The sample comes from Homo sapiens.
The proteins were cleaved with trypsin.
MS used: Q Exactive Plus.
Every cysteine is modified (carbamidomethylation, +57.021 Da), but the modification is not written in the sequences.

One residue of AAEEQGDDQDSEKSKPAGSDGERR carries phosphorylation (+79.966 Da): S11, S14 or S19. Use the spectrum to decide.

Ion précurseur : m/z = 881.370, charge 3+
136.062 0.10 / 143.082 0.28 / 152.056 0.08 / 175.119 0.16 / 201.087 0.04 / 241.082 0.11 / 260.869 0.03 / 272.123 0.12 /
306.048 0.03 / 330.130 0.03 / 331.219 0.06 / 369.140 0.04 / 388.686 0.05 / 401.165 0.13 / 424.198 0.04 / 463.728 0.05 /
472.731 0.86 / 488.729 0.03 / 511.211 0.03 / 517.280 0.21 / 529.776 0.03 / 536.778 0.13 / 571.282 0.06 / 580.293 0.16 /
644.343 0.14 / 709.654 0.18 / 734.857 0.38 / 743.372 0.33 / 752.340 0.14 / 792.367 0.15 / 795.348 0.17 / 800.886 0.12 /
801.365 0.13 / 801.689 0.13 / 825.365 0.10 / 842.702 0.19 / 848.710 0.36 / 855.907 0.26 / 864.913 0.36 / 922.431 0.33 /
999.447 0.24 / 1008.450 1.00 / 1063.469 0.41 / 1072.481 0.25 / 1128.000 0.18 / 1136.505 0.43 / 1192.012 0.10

AAEEQGDDQDS[Phospho]EKSKPAGSDGERR, modified at S11. y11^2+ at 580.293 and y12^2+ at 644.343 can be explained by S11 but not by S14. When tested against y9^2+ at 472.731, y11^2+ at 580.293 and y12^2+ at 644.343, the placement at S11 holds and the placement at S19 does not.

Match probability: 0.95
Assignments:
ion	m/z
y19-H3PO4^2+	1008.45
y9^2+	472.73
precursor-H3PO4^3+	848.71
y16-H3PO4^2+	864.91
y14-H3PO4^2+	743.37
y17-H3PO4^2+	922.43
b2	143.08
y20-H3PO4^2+	1072.48
y4	517.28
y1	175.12
y11^2+	580.29
y14^2+	792.37
y12^2+	644.34
b4	401.17
y10^2+	536.78
b3	272.12
y15-H3PO4^2+	800.89
y2	331.22
y9-H2O^2+	463.73
y7^2+	388.69
int(AE)	201.09
b5-H2O	511.21
int(AEE)	330.13